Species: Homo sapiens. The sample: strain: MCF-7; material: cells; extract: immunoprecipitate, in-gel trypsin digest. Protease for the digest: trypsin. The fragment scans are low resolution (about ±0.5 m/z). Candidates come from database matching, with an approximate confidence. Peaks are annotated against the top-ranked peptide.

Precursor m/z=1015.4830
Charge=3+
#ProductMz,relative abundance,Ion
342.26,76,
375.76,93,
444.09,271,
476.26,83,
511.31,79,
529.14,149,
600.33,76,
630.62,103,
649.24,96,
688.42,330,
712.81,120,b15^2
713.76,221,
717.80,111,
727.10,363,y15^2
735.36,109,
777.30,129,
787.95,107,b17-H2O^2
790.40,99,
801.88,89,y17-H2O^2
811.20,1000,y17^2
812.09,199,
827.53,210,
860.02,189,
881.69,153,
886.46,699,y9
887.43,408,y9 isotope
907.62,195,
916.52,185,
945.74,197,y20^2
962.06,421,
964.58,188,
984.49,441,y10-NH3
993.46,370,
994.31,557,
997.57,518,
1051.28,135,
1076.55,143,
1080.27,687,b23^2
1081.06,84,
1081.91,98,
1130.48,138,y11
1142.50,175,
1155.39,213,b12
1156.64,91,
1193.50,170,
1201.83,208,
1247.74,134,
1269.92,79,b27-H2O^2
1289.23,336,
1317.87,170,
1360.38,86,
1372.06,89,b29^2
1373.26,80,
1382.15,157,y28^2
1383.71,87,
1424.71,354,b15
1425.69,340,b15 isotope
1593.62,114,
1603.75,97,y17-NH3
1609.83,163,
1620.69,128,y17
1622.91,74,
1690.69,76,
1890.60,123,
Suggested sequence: GPGAEGPPLELHPGDPAPGPAEDPKGDGEAGR - strong
Precursor error: +0.0 ppm | Matched intensity: 42% | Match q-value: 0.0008 | Taxon: Homo sapiens